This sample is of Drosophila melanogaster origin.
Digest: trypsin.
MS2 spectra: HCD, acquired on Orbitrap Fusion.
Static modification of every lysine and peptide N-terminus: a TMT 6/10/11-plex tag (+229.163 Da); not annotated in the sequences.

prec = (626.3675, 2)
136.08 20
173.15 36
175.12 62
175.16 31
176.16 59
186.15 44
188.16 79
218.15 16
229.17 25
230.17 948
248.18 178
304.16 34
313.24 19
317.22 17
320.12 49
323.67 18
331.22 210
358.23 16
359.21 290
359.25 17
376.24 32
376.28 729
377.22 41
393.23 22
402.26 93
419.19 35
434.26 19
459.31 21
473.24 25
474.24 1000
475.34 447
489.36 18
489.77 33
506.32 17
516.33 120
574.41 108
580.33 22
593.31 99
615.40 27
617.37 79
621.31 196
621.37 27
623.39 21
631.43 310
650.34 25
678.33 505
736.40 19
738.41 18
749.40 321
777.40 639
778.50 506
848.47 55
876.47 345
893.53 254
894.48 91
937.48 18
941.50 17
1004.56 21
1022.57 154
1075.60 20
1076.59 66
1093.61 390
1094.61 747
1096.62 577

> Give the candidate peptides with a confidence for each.
1. EDFGVVK	fairly high

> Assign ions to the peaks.
y(1): 376.28
y(2): 475.34
y(3): 574.41
y(4): 631.43
y(5): 778.50
y(6): 893.53
b(1): 359.21
b(2): 474.24
b(3): 621.31
b(4): 678.33
b(5): 777.40
b(6): 876.47
y(1)-NH3: 359.25
a(1): 331.22
a(3): 593.31
a(4): 650.34
a(5): 749.40
a(6): 848.47
parent-H2O²⁺: 617.37
internal-DFG: 320.12
internal-DFGV: 419.19
intact tag: 230.17

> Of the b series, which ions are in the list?
b1, b2, b3, b4, b5 and b6.

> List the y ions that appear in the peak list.
y1, y2, y3, y4, y5 and y6.

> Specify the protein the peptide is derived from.
Alpha-tubulin N-acetyltransferase 1 (Atat, Q9VSY4), residues 409 to 415.